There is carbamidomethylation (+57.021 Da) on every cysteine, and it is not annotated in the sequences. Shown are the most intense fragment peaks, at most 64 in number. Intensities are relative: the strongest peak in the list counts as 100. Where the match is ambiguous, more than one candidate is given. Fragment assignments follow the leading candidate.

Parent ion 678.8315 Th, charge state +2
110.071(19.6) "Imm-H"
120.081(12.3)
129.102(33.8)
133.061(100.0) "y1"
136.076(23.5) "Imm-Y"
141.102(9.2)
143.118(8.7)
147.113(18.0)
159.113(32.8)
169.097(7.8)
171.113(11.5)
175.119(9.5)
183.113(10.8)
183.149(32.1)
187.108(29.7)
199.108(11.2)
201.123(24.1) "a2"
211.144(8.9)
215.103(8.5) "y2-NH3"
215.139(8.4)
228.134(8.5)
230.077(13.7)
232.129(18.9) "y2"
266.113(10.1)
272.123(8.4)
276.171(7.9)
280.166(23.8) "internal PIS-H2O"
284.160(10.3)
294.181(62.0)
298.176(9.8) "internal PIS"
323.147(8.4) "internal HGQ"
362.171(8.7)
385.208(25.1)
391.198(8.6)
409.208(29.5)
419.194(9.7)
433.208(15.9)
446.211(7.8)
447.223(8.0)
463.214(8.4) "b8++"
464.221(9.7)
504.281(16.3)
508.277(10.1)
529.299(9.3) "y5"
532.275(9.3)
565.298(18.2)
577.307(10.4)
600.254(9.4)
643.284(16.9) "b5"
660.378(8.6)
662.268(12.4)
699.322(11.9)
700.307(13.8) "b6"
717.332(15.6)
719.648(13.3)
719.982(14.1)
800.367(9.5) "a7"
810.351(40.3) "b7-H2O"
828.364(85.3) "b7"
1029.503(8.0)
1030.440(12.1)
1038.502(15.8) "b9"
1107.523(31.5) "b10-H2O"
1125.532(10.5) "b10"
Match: EVNYHGQPISVN
Confidence in the match: firm, 99%
Close rivals: none found
PTMs: none; Elemental formula: C59H89N17O20; Calculated monoisotopic mass: 1355.6470 Da; Precursor mass error: +1.1 ppm; Backbone bonds with an ion: 7 of 11; Protein match: Arrestin-C (ARR3, Q9N0H5); Protein's organism: Bos taurus; Neutral mass: 1355.648 Da; Termini: one end was not made by the enzyme; Residues the ladder does not order: E1-H5

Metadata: Species: Bos taurus. Sample details: material: rod outer segment membranes. Proteins were subjected to digestion with trypsin. MS/MS on Orbitrap Exploris 480, fragmentation by HCD.